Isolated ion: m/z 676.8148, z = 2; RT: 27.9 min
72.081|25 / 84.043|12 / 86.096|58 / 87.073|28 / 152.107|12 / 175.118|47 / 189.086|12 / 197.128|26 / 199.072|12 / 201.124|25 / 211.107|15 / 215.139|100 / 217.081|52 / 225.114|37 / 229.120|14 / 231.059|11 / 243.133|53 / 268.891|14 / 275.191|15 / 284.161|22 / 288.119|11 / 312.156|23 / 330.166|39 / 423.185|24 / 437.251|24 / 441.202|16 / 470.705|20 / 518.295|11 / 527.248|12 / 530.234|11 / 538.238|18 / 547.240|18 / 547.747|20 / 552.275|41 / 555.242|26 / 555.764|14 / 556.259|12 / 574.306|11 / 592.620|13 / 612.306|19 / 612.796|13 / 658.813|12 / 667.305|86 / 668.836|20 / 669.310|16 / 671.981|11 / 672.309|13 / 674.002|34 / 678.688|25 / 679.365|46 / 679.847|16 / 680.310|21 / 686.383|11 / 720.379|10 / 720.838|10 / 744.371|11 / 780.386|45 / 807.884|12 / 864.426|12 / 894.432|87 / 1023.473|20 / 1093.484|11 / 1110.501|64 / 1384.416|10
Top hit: ELSENLDDYVR, probability 0.99
Mods: none; Molecular formula: C57H89N15O23; Precursor mass error: -7.8 ppm; Share of listed intensity explained: 62%; Cleavages seen: 9 of 10; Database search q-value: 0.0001; Protein match: Glutamate synthase [NADPH] large chain (gltB, A0A7L9GK81); Residues: 1447-1457; Protein's organism: Pseudomonas taiwanensis; Neutral mass: 1351.615 Da; Residues whose order the peaks leave open: Y9-V10
Explained peaks:
Imm-V 72.08
Imm-E-H2O 84.04
Imm-L/I 86.10
y1 175.12
int. SE-CO 189.09
int. SE-H2O 199.07
int. LS 201.12
a2 215.14
int. SE 217.08
int. LD 229.12
int. DD 231.06
b2 243.13
b3-H2O 312.16
b3 330.17
y3 437.25
b4-H2O 441.20
y9-NH3++ 547.24
y9-NH3++ M+1 547.75
y4 552.28
b5-H2O 555.24
y9++ 555.76
y10++ 612.31
y5 667.31
b6-NH3 669.31
y6 780.39
y7 894.43
y8 1023.47
y9-NH3 1093.48
y9 1110.50

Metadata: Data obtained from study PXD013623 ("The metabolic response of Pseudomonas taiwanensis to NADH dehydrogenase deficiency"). The sample was taken from Pseudomonas taiwanensis. Sample conditions: strain: VLB120; material: cells. Digest: trypsin. These spectra were measured on 6550 iFunnel Q-TOF LC/MS.